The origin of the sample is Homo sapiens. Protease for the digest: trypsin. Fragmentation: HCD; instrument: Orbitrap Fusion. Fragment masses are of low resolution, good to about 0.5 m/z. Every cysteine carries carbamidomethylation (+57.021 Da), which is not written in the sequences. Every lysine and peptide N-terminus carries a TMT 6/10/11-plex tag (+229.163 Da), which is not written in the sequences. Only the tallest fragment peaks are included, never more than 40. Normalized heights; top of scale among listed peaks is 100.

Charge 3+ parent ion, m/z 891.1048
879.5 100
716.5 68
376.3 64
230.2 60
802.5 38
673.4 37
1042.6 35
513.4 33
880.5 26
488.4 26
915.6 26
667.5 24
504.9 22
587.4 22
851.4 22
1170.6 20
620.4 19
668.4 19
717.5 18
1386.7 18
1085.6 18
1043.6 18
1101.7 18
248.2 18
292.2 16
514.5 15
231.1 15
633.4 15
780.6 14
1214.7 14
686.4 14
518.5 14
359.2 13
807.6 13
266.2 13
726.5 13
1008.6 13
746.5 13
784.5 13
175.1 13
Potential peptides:
1. EEVEYYQSEAEGLLECHK	99%
Elemental formula: C111[13C]8H181N25[15N]2O40S
Intensity explained: 63%
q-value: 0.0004
Protein: MARVEL domain-containing protein 3 (MARVELD3, Q96A59)
Residues: 173-190
Species: Homo sapiens
Residues the ladder does not order: S8-E9, G12-L13
Annotation:
879.5 100 "b(5)"
716.5 68 "b(4)"
376.3 64 "y(1)"
230.2 60 "?"
802.5 38 "y(4)"
673.4 37 "y(3)"
1042.6 35 "b(6)"
513.4 33 "y(2)"
880.5 26 "b(5) M+1"
488.4 26 "b(2)"
915.6 26 "y(5)"
667.5 24 "?"
504.9 22 "?"
587.4 22 "b(3)"
851.4 22 "?"
1170.6 20 "b(7)"
620.4 19 "?"
668.4 19 "?"
717.5 18 "b(4) M+1"
1386.7 18 "b(9)"
1085.6 18 "y(7)"
1043.6 18 "b(6) M+1"
1101.7 18 "?"
248.2 18 "?"
292.2 16 "?"
514.5 15 "y(2) M+1"
231.1 15 "?"
633.4 15 "?"
780.6 14 "?"
1214.7 14 "y(8)"
686.4 14 "?"
518.5 14 "?"
359.2 13 "b(1)"
807.6 13 "?"
266.2 13 "?"
726.5 13 "?"
1008.6 13 "?"
746.5 13 "?"
784.5 13 "y(4)-H2O"
175.1 13 "?"